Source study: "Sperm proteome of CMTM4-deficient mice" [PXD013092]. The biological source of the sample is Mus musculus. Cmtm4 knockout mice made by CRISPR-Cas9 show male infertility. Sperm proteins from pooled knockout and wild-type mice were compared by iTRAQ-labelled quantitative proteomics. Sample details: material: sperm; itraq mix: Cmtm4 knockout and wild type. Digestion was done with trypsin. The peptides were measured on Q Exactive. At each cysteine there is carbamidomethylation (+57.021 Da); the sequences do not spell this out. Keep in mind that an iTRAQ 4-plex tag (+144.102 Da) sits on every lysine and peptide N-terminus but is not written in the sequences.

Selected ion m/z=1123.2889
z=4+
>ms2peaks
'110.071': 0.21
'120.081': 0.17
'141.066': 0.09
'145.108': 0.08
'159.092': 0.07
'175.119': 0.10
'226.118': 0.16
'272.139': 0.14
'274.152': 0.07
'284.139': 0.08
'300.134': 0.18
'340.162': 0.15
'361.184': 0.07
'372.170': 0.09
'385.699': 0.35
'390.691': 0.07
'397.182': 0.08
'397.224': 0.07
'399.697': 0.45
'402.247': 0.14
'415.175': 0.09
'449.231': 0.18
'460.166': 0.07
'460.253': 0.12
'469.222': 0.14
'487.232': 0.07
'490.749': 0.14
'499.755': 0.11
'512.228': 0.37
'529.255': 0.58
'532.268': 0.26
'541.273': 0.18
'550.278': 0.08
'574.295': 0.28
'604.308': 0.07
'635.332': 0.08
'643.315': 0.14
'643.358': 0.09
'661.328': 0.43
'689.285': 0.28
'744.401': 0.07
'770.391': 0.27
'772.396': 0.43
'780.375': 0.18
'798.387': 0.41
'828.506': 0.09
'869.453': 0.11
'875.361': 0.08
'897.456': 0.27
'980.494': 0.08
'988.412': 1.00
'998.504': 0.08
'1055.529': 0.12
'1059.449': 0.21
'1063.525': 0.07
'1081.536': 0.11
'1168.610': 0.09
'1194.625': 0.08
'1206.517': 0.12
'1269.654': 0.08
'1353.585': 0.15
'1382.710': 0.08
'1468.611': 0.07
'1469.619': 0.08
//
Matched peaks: 175.119 (y_1), 529.255 (y_4), 689.285 (y_5), 875.361 (y_6), 988.412 (y_7), 1059.449 (y_8), 1206.517 (y_9), 1353.585 (y_10), 1468.611 (y_11), 274.152 (b_1), 361.184 (b_2), 460.253 (b_3), 574.295 (b_4), 661.328 (b_5), 798.387 (b_6), 399.697 (b_6^2), 897.456 (b_7), 449.231 (b_7^2), 998.504 (b_8), 499.755 (b_8^2), 550.278 (b_9^2), 1269.654 (b_11), 635.332 (b_11^2), 1063.525 (b_19^2), 415.175 (y_3-NH3), 512.228 (y_4-NH3), 643.315 (b_5-H2O), 780.375 (b_6-H2O), 390.691 (b_6-H2O^2), 980.494 (b_8-H2O), 490.749 (b_8-H2O^2), 1081.536 (b_9-H2O), 541.273 (b_9-H2O^2), 1194.625 (b_10-H2O), 770.391 (a_6), 226.118 (int PQ), 272.139 (int P[Oxidation]W-CO), 284.139 (int PW), 300.134 (int P[Oxidation]W), 340.162 (int PQN), 397.182 (int GPQN), 397.224 (int PWL), 402.247 (int KE), 460.166 (int P[Oxidation]WC), 487.232 (int PQNF), 604.308 (int SDKE), 643.358 (int PASDK), 772.396 (int PASDKE), 110.071 (immonium H), 120.081 (immonium F), 159.092 (immonium W), 145.108 (intact tag), 1469.619 (y_11 13C)
Likeliest peptide: ESVNSHVTTLGPQNFPASDKEPWLVDFFAP[Oxidation]WCPPCR
Confidence: leaning, 75%
Also possible: ESVNSHVTTLGPQNFPASDKEPWLVDFFAPW[Oxidation]CPPCR (doubtful, 10%)
Protein: DnaJ homolog subfamily C member 10 (Dnajc10, Q9DC23); Location: 449-484